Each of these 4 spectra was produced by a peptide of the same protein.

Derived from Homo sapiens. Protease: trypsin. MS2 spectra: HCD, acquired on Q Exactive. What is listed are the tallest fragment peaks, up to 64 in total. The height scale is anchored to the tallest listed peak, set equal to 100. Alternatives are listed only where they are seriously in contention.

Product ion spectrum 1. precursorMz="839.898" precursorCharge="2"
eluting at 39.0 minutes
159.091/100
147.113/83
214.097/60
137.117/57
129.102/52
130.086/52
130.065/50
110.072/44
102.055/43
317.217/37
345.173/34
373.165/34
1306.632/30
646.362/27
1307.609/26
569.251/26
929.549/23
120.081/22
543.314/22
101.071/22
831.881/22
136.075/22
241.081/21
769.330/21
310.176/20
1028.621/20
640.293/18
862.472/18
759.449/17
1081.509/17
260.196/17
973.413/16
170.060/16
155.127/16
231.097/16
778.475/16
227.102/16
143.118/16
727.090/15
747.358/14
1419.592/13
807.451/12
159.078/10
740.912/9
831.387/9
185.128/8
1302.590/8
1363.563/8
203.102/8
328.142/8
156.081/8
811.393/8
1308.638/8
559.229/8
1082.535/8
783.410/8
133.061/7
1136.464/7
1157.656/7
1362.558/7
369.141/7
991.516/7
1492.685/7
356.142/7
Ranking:
1) WWE[Carbamidomethyl]EERYPEGIK: 85%
Peak annotations: 147.113 -> y1 | 260.196 -> y2 | 317.217 -> y3 | 543.314 -> y5 | 862.472 -> y7 | 991.516 -> y8 | 1306.632 -> y10 | 1492.685 -> y11 | 373.165 -> b2 | 559.229 -> b3 | 973.413 -> b6 | 1136.464 -> b7 | 1362.558 -> b9 | 1419.592 -> b10 | 129.102 -> y1-H2O | 130.086 -> y1-NH3 | 345.173 -> a2 | 831.387 -> parent-NH3^2 | 102.055 -> Imm-E | 136.075 -> Imm-Y | 159.091 -> Imm-W | 1363.563 -> b9+i

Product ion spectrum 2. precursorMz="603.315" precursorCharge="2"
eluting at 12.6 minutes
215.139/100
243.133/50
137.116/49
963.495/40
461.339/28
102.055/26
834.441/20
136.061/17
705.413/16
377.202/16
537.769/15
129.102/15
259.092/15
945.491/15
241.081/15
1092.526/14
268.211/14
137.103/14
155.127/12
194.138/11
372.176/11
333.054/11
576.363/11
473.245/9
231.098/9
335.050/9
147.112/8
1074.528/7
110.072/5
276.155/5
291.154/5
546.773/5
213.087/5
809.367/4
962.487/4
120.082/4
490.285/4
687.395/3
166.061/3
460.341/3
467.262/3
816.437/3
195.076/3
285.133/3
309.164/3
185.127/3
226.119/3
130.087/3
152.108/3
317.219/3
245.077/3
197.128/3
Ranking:
1) LEEEEDGK[Label:13C(6)15N(2)]LK[Label:13C(6)15N(2)]: 99%
Peak annotations: 155.127 -> y1 | 268.211 -> y2 | 461.339 -> y4 | 576.363 -> y5 | 705.413 -> y6 | 834.441 -> y7 | 963.495 -> y8 | 1092.526 -> y9 | 546.773 -> y9^2 | 243.133 -> b2 | 372.176 -> b3 | 137.116 -> y1-H2O | 687.395 -> y6-H2O | 816.437 -> y7-H2O | 945.491 -> y8-H2O | 473.245 -> y8-H2O^2 | 1074.528 -> y9-H2O | 537.769 -> y9-H2O^2 | 215.139 -> a2 | 194.138 -> internal GK[Label:13C(6)15N(2)] | 231.098 -> internal EE-CO | 241.081 -> internal EE-H2O | 245.077 -> internal ED | 259.092 -> internal EE | 309.164 -> internal DGK[Label:13C(6)15N(2)] | 102.055 -> Imm-E

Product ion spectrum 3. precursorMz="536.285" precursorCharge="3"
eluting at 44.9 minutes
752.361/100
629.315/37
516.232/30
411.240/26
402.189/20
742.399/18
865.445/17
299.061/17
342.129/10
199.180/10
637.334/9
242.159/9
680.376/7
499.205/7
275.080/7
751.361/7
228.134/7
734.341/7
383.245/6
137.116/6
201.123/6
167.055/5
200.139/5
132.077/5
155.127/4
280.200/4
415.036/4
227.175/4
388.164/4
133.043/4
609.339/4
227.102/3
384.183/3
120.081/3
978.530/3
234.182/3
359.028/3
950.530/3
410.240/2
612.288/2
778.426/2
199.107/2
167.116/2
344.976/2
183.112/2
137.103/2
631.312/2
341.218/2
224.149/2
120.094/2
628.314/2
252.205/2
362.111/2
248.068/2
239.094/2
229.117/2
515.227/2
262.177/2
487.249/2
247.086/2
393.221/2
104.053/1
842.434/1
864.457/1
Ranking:
1) R[Label:13C(6)15N(4)]IMPEDIIINC[Carbamidomethyl]SK[Label:13C(6)15N(2)]: 99%
Peak annotations: 155.127 -> y1 | 242.159 -> y2 | 402.189 -> y3 | 516.232 -> y4 | 629.315 -> y5 | 742.399 -> y6 | 280.200 -> b2 | 411.240 -> b3 | 637.334 -> b5 | 752.361 -> b6 | 865.445 -> b7 | 978.530 -> b8 | 137.116 -> y1-H2O | 224.149 -> y2-H2O | 384.183 -> y3-H2O | 499.205 -> y4-NH3 | 612.288 -> y5-NH3 | 252.205 -> a2 | 383.245 -> a3 | 609.339 -> a5 | 950.530 -> a8 | 199.107 -> internal PE-CO | 199.180 -> internal II-CO | 200.139 -> internal IN-CO | 201.123 -> internal DI-CO | 227.102 -> internal PE | 227.175 -> internal II | 228.134 -> internal IN | 229.117 -> internal DI | 247.086 -> internal NC[Carbamidomethyl]-CO | 248.068 -> internal C[Carbamidomethyl]S | 275.080 -> internal NC[Carbamidomethyl] | 341.218 -> internal IIN | 342.129 -> internal PED | 362.111 -> internal NC[Carbamidomethyl]S | 388.164 -> internal INC[Carbamidomethyl] | 104.053 -> Imm-M | 133.043 -> Imm-C(cam)

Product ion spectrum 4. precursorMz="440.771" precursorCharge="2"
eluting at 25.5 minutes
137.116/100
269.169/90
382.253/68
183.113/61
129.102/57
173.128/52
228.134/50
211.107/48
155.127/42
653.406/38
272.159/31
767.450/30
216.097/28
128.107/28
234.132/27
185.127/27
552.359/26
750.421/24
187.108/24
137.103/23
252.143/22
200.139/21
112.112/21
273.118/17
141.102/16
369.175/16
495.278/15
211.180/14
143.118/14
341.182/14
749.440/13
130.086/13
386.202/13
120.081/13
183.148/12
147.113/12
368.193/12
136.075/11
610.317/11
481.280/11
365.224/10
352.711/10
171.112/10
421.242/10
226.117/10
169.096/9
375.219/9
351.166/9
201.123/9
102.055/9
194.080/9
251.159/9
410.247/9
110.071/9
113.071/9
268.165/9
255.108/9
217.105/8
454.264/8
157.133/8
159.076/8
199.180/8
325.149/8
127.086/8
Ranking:
1) LNTGILNK[Label:13C(6)15N(2)]: 99%
Peak annotations: 155.127 -> y1 | 269.169 -> y2 | 382.253 -> y3 | 552.359 -> y5 | 653.406 -> y6 | 767.450 -> y7 | 228.134 -> b2 | 386.202 -> b4 | 137.116 -> y1-H2O | 251.159 -> y2-H2O | 252.143 -> y2-NH3 | 365.224 -> y3-NH3 | 749.440 -> y7-H2O | 750.421 -> y7-NH3 | 375.219 -> y7-H2O^2 | 211.107 -> b2-NH3 | 368.193 -> b4-H2O | 369.175 -> b4-NH3 | 481.280 -> b5-H2O | 200.139 -> a2 | 255.108 -> internal NTG-H2O | 272.159 -> internal TGI | 273.118 -> internal NTG

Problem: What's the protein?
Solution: DNA topoisomerase 1 (TOP1, P11387).

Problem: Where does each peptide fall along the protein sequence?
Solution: LEEEEDGKLK (165-174), WWEEERYPEGIK (205-216), RIMPEDIIINCSK (376-388), LNTGILNK (568-575).

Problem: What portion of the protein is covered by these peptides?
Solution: Coverage 6% (43/765 residues).